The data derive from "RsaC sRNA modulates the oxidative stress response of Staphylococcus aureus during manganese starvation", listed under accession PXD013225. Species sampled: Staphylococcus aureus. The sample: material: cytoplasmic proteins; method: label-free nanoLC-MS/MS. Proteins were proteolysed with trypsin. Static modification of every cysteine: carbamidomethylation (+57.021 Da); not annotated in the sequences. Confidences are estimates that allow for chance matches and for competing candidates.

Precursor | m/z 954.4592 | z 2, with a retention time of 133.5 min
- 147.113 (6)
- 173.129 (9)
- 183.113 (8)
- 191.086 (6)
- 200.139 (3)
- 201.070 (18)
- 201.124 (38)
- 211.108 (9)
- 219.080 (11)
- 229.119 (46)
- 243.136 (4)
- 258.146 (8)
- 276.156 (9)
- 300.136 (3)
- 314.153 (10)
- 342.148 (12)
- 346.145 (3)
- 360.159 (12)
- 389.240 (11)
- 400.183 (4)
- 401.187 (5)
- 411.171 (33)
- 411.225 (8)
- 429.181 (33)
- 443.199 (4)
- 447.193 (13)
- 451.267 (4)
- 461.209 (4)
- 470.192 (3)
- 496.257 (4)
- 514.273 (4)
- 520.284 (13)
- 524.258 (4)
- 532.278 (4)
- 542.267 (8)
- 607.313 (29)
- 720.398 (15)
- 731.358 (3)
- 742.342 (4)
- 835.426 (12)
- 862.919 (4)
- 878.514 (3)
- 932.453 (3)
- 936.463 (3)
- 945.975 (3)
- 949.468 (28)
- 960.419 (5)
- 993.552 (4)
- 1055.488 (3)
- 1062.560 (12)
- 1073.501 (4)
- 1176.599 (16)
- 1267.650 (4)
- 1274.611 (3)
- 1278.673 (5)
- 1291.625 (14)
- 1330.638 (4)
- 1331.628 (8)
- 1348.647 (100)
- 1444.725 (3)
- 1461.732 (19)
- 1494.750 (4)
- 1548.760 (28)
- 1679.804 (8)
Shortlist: {"EVMSIGDNLNDLSMLEK": "99%"}
Mods: none
Elemental formula: C79H134N20O30S2
Theoretical neutral mass: 1906.9016 Da
Share of listed intensity explained: 79%
Source protein: Cof-type HAD-IIB family hydrolase (GO942_12680, A0A844RAN4)
Residues: 230-246
Measured neutral mass: 1906.904 Da
Labelled peaks: y1 147.113, y2 276.156, y3 389.240, y4 520.284, y5 607.313, y6 720.398, y7 835.426, y8 949.468, y9 1062.560, y10 1176.599, y11 1291.625, y12 1348.647, y13 1461.732, y14 1548.760, y15 1679.804, b2 229.119, b3 360.159, b4 447.193, b10 1073.501, y2-H2O 258.146, y11-NH3 1274.611, y12-H2O 1330.638, y12-NH3 1331.628, b2-H2O 211.108, b3-H2O 342.148, b4-H2O 429.181, b5-H2O 542.267, b10-H2O 1055.488, a2 201.124, internal MS-CO 191.086, internal MS-H2O 201.070, internal MS 219.080, internal LE 243.136, internal IGDN 400.183, internal SMLE 461.209